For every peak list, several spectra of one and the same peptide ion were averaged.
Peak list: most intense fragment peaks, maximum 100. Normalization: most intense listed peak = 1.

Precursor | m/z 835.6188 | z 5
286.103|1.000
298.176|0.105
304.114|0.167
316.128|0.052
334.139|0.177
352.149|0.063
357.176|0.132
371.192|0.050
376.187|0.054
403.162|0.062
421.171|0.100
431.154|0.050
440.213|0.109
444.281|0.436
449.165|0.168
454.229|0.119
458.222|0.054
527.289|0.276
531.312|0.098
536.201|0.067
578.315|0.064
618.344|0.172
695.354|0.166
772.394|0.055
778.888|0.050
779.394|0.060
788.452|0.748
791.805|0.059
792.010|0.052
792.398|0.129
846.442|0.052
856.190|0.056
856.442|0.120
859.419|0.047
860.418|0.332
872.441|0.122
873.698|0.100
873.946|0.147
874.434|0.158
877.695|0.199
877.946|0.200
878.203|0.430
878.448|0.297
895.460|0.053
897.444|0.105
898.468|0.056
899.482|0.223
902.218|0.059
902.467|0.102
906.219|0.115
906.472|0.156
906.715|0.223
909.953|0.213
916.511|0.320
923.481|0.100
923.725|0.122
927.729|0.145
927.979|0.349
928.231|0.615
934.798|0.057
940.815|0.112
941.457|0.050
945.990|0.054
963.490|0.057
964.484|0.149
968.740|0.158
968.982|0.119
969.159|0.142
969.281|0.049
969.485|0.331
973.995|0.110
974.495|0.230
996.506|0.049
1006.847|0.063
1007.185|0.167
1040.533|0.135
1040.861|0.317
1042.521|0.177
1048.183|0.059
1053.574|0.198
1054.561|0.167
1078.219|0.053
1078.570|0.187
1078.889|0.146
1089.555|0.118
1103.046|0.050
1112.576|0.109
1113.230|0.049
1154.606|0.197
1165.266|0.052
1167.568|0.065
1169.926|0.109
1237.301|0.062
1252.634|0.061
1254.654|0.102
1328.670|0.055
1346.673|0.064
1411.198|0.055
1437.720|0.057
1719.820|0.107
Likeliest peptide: DSTYSLSSTLTLSKADYEKHKVYACEVTHQGLSSPVTK
How sure: 99%
Mods: none | Calculated mass: 4173.0576 Da | Order taken from the database: D1-T3, Y4-L6, S7-T9, S13-K14, A15-D16, Y17-K19, A24-V27, G31-L32, P35-K38
Fragment assignments: b3-H2O = 286.10, internal PVT = 298.18, b3 = 304.11, internal STY-H2O = 334.14, internal STY = 352.15, internal SSPV = 371.19, internal ACEV = 403.16, y4 = 444.28, b4-H2O = 449.17, y10 2+ = 527.29, y5 = 531.31, b5-H2O = 536.20, y6 = 618.34, y19 3+ = 695.35, y15 2+ = 778.89, y15 2+ isotope = 779.39, y8 = 788.45, y16 2+ = 860.42, y24 3+ = 897.44, y9-NH3 = 899.48, y17 2+ = 909.95, y9 = 916.51, y26 3+ = 969.16, y26 3+ isotope = 969.49, y18 2+ = 974.00, y18 2+ isotope = 974.50, y27 3+ = 1006.85, y27 3+ isotope = 1007.19, y28 3+ = 1040.53, y28 3+ isotope = 1040.86, y19 2+ = 1042.52, y10 = 1053.57, y10 isotope = 1054.56, y29 3+ = 1078.22, y29 3+ isotope = 1078.57, y29 3+ 2nd isotope = 1078.89, y11 = 1154.61, y32 3+ = 1169.93, y22 2+ = 1252.63, y16 = 1719.82

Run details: Fragmented by HCD.